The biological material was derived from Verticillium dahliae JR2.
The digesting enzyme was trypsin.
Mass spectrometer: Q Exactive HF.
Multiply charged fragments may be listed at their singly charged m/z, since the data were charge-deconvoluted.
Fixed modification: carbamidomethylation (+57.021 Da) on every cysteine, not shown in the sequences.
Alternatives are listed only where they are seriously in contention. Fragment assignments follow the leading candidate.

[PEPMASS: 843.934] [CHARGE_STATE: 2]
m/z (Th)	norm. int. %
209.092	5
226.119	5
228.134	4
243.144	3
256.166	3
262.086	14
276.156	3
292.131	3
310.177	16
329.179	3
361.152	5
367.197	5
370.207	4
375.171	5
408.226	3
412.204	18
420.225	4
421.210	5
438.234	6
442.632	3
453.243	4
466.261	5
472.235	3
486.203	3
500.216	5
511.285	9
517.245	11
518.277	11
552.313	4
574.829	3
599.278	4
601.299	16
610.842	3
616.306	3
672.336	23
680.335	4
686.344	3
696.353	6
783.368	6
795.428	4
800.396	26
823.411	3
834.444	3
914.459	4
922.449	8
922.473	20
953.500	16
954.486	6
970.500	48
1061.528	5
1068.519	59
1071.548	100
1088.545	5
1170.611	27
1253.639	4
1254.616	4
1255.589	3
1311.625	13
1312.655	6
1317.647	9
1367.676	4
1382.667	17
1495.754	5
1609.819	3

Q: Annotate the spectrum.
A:
y9+	1071.55
y8+	970.50
y10+	1170.61
y6+	800.40
y5+	672.34
y2+	310.18
y4+	601.30
NM[Oxidation] internal	262.09
b5+	517.25
y11+	1317.65
y3+	438.23
y6-NH3+	783.37
LNM[Oxidation] internal	375.17
NM[Oxidation]V internal	361.15
y3-NH3+	421.21
b5-NH3+	500.22
b6-CH4SO+	552.31
y3-H2O+	420.23
LN internal	228.13
b4+	370.21
b5-CH4SO+	453.24
b6+	616.31
b3+	256.17
YQ internal	292.13

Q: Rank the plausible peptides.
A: AALNM[Oxidation]VTGIQAYQYK
Match probability: 99%
Next best: nothing close

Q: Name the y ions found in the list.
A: y2, y3, y4, y5, y6, y8, y9, y10 and y11.